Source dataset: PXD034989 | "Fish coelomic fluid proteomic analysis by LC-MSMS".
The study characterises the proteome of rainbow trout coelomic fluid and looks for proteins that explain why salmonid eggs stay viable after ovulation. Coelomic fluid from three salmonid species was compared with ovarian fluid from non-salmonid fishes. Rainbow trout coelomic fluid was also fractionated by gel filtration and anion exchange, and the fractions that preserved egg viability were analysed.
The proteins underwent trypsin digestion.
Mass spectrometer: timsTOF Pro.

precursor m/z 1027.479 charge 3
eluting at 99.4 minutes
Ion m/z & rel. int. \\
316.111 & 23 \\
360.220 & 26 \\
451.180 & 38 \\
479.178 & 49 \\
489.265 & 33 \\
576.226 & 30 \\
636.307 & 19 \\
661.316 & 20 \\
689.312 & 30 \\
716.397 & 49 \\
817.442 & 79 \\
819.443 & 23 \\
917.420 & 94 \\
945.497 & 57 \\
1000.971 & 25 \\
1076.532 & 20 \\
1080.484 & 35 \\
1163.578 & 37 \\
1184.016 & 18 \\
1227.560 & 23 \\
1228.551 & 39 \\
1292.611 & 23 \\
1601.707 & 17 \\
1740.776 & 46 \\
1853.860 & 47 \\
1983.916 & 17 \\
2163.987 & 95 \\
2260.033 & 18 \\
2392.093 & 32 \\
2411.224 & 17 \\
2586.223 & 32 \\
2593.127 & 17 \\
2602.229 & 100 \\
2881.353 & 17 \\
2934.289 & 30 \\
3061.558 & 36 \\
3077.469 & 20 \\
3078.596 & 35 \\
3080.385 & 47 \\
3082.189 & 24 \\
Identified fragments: y3 +NVK 360.220, y4 +E 489.265, y6 +NL 716.397, y7 +T 817.442, y8 +Q 945.497, y9 +M 1076.532, y10 +S 1163.578, y15 1740.776, y16 +L 1853.860, y17++ +F 1000.971, y18 +Y 2163.987, y20 +DL 2392.093, y22 +PI 2602.229, b3 +AED 316.111, b4 +Y 479.178, b5 +P 576.226, b6 +I 689.312, b8 +DL 917.420, b9 +Y 1080.484, b10 +F 1227.560, b25 2934.289, y17-NH3 1983.916, y19-NH3 2260.033, y22-H2O++ 1292.611, a4 451.180, a6 661.316, p 3080.385
Best hit: AEDYPIDLYFLM(ox)DLSDSMQTNLENVK, 95%
PTMs: oxidation on M12; Molecular formula: C135H206N30O48S2; Theoretical neutral mass: 3079.4042 Da; Intensity explained: 78%; Cleavages seen: 16 of 25; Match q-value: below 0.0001; Precursor neutral mass: 3079.415 Da; Residues whose order the peaks leave open: A1-D3, D7-L8, M12-D16, N21-L22, N24-V25